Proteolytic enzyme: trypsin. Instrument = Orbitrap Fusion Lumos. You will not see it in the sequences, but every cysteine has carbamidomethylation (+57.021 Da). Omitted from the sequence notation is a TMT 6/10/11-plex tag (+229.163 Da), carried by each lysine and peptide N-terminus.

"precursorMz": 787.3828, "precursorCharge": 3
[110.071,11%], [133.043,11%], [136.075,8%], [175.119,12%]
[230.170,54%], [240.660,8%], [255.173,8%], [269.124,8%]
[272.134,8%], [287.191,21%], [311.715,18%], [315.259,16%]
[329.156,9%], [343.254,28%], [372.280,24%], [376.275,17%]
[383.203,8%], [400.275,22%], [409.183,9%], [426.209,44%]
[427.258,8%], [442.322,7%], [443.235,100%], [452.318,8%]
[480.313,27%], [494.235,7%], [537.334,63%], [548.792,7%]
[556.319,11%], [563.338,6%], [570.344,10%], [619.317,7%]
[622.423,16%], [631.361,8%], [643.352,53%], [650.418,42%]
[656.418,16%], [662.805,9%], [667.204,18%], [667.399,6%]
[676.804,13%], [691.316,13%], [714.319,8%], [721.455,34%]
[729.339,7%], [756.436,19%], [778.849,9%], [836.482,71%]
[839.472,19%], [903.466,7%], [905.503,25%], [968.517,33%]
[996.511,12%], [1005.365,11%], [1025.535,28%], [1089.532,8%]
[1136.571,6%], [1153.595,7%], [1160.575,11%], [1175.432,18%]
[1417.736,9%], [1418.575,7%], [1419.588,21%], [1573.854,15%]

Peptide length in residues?
Length: 19 residues.

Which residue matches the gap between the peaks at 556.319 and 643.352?
The gap is 87.033, which matches serine (S), residue mass 87.032.

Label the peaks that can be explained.
175.119 y1 | 443.235 y4 | 556.319 y5 | 643.352 y6 | 756.436 y7 | 903.466 y8 | 1089.532 y10 | 343.254 b1 | 480.313 b2 | 240.660 b2 2+ | 537.334 b3 | 650.418 b4 | 721.455 b5 | 836.482 b6 | 996.511 b7 | 729.339 b11 2+ | 272.134 y2-NH3 | 329.156 y3-NH3 | 426.209 y4-NH3 | 839.472 y8-CH4SO | 1025.535 y10-CH4SO | 1153.595 y11-CH4SO | 315.259 a1 | 452.318 a2 | 622.423 a4 | 968.517 a7 | 269.124 internal PGN | 110.071 imm(H) | 133.043 imm(C(cam)) | 230.170 tag ion

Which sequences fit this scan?
1) IHGLADCM[+15.9949]QGEM[+15.9949]ISLPGNR - near certain

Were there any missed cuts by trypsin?
The peptide contains none.

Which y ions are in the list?
y1, y4, y5, y6, y7, y8 and y10.